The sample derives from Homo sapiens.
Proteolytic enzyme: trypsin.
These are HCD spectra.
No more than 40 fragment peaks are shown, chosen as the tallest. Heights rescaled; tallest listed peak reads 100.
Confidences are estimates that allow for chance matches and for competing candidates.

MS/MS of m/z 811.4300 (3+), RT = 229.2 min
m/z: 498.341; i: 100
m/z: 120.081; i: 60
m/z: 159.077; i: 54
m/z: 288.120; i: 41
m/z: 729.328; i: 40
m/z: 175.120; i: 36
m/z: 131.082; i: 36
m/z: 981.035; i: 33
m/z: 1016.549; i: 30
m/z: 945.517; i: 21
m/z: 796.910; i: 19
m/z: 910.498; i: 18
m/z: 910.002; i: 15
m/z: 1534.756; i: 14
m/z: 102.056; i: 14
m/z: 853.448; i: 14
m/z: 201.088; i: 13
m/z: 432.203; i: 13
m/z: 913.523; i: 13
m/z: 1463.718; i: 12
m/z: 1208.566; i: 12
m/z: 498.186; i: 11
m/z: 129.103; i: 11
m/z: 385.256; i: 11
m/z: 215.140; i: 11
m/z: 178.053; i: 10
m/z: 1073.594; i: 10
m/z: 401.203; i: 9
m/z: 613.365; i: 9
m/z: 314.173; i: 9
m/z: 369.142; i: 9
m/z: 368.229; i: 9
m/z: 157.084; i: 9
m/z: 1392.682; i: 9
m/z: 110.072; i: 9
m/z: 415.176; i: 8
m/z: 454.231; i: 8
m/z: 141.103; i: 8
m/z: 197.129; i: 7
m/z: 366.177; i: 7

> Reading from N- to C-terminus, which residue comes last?
That is arginine (R).

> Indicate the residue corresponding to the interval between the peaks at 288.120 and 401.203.
The step is 113.083; leucine or isoleucine (L/I) has residue mass 113.084 and matches it.

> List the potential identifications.
  SAELAAALLSIYMERAEDLPLR, 0.99

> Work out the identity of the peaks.
175.120 y1, 385.256 y3, 498.341 y4, 613.365 y5, 1392.682 y11, 796.910 y13^2, 853.448 y14^2, 910.002 y15^2, 945.517 y16^2, 981.035 y17^2, 1016.549 y18^2, 159.077 b2, 288.120 b3, 401.203 b4, 368.229 y3-NH3, 454.231 b5-H2O, 131.082 a2, 201.088 internal-AE, 314.173 internal-AEL, 102.056 imm. E, 910.498 y15^2 M+1

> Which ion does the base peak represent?
The identity of the m/z 498.341 peak is y4: the last 4 residues (LPLR), charge 1+.